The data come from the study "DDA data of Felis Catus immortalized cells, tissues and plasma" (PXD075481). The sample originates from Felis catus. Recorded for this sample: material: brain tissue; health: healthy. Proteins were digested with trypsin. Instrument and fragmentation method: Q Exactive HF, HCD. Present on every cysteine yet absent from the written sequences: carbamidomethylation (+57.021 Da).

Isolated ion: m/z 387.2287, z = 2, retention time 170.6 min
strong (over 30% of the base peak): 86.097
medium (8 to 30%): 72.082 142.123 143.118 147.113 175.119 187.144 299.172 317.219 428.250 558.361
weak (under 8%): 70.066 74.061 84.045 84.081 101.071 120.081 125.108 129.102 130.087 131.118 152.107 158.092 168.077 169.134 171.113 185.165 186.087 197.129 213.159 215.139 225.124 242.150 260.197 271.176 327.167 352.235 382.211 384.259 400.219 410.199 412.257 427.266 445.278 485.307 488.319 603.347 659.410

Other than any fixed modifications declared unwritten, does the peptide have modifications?
No reportable modification.

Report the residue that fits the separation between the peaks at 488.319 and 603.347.
Gap of 115.028 observed, consistent with residue mass 115.027 for aspartate (D).

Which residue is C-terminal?
Arginine, symbol R.

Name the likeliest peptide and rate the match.
1. AVDSILR, strong

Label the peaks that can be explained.
175.119 is y1, 488.319 is y4, 603.347 is y5, 171.113 is b2, 158.092 is y1-17, 271.176 is y2-17, 384.259 is y3-17, 143.118 is a2, 72.082 is Imm-V, 86.097 is Imm-L/I
Likely also present: LTIQGLK [z=2] - 147.113 is y1, 215.139 is b2, 260.197 is y2, 317.219 is y3, 445.278 is y4, 558.361 is y5, 659.410 is y6